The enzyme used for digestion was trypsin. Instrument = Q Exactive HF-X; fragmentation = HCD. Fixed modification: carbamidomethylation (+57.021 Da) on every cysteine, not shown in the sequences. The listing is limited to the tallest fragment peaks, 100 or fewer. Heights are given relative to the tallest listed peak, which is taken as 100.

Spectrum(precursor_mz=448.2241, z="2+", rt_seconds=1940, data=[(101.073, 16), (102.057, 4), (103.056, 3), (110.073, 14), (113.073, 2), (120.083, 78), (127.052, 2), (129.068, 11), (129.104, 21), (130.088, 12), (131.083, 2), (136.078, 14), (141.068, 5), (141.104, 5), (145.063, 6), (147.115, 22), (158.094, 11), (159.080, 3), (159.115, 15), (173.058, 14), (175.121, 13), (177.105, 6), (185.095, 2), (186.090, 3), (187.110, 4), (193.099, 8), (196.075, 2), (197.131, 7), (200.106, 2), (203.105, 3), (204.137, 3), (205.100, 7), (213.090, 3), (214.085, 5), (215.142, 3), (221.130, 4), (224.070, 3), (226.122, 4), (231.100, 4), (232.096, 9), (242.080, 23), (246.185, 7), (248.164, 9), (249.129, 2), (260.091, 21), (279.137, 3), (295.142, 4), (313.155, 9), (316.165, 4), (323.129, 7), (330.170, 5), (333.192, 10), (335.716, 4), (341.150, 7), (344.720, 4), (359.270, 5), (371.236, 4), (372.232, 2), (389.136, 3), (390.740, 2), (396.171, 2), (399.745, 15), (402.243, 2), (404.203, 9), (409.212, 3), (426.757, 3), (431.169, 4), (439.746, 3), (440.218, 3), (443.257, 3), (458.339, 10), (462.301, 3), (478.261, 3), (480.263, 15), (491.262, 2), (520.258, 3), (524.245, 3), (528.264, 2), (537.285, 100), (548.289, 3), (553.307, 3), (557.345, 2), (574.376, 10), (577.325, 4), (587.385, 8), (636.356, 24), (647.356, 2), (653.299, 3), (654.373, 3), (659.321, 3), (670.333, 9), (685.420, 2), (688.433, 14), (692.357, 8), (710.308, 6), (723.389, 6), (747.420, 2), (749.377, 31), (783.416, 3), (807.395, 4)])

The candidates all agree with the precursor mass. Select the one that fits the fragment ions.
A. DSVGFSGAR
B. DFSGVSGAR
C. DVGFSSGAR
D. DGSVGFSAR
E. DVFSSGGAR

Choice D, DGSVGFSAR.

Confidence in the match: very high
Assignments: 175.121 (y1) | 333.192 (y3) | 480.263 (y4) | 537.285 (y5) | 636.356 (y6) | 723.389 (y7) | 173.058 (b2) | 260.091 (b3) | 158.094 (y1-NH3) | 316.165 (y3-NH3) | 520.258 (y5-NH3) | 242.080 (b3-H2O) | 341.150 (b4-H2O) | 145.063 (a2) | 232.096 (a3) | 131.083 (internal SA-CO) | 141.068 (internal SA-H2O) | 159.080 (internal SA) | 159.115 (internal SV-CO) | 177.105 (internal GF-CO) | 187.110 (internal SV) | 205.100 (internal GF) | 120.083 (immonium F)